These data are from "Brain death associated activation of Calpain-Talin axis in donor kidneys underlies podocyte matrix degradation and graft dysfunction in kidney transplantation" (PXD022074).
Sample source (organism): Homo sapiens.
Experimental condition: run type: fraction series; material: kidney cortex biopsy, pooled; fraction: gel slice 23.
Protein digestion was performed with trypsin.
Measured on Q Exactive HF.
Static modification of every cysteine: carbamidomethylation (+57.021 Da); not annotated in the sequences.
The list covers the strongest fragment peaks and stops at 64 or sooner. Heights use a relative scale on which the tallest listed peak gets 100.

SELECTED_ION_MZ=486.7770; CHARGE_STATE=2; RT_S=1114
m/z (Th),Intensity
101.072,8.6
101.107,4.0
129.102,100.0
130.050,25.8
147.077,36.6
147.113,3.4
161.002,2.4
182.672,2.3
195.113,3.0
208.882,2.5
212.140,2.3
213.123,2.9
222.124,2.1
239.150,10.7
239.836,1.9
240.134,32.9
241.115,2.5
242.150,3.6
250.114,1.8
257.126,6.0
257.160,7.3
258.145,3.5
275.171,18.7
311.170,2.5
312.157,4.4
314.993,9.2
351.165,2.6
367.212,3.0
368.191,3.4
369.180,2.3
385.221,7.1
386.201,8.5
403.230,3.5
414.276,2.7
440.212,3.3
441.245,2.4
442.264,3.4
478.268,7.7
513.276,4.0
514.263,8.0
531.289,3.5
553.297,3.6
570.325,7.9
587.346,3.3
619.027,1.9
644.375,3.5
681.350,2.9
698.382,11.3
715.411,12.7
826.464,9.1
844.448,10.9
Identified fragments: 147.077 = y1, 275.171 = y2, 403.230 = y3, 531.289 = y4, 644.375 = y5, 715.411 = y6, 844.448 = y7, 258.145 = b2, 442.264 = b4, 570.325 = b5, 698.382 = b6, 130.050 = y1-17, 257.160 = y2-18, 385.221 = y3-18, 386.201 = y3-17, 513.276 = y4-18, 514.263 = y4-17, 240.134 = b2-18, 241.115 = b2-17, 311.170 = b3-18, 312.157 = b3-17, 213.123 = b4-17^2, 553.297 = b5-17, 681.350 = b6-17, 101.107 = a1, 478.268 = precursor-17^2, 242.150 = internal-LQ, 257.126 = internal-QQ, 441.245 = internal-ALQQ, 101.072 = Q immonium
Top hit: KEALQQKQ
Estimated confidence: very high, 99%
Modifications: none
Elemental formula: C41H73N13O14
Calculated monoisotopic mass: 971.5400 Da
Error: -0.6 ppm
Share of listed intensity explained: 60%
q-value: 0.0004
Protein: U6 snRNA-associated Sm-like protein LSm2 (LSM2, Q9Y333)
Taxon: Homo sapiens
Neutral mass: 971.539 Da
Order taken from the database: none